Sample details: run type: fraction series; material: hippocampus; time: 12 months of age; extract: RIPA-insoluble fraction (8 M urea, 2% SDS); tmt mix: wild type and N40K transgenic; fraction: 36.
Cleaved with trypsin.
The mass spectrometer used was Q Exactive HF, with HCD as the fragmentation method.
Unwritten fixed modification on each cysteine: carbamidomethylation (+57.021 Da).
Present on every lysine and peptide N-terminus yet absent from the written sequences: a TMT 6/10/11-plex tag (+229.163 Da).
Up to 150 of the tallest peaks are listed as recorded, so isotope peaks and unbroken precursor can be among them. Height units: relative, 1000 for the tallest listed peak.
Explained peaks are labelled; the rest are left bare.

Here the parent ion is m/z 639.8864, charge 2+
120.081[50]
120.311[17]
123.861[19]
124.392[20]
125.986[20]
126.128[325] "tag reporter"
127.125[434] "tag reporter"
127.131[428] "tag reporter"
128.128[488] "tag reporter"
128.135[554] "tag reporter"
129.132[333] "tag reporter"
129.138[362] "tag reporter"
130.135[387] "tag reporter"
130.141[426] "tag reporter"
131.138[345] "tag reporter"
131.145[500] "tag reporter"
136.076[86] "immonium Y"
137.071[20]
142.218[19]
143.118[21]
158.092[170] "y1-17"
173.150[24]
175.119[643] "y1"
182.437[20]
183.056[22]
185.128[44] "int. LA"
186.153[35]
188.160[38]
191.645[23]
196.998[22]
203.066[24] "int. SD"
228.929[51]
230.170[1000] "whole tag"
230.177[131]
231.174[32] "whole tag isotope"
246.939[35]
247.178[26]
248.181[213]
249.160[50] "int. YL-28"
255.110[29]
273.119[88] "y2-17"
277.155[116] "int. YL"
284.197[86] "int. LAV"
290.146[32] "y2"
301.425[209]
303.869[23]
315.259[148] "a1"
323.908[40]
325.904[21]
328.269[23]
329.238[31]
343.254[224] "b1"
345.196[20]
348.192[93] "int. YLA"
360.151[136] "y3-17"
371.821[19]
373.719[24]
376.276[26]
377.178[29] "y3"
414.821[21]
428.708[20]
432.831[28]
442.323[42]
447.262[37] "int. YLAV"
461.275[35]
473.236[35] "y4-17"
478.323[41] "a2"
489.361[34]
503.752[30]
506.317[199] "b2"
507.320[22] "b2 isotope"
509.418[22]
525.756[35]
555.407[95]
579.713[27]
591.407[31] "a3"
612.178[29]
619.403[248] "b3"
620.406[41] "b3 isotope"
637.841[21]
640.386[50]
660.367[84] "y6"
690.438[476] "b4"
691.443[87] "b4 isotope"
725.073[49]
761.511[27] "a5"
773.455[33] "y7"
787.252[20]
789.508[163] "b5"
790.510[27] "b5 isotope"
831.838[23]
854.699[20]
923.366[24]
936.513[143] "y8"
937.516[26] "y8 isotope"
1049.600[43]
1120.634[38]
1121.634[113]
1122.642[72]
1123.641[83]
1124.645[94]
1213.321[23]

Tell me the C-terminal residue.
That is arginine (R).

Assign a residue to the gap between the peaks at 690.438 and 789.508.
The peaks are 99.070 apart, matching valine (V) with residue mass 99.068.

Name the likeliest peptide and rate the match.
LYLAVLSDR (confidence 0.99)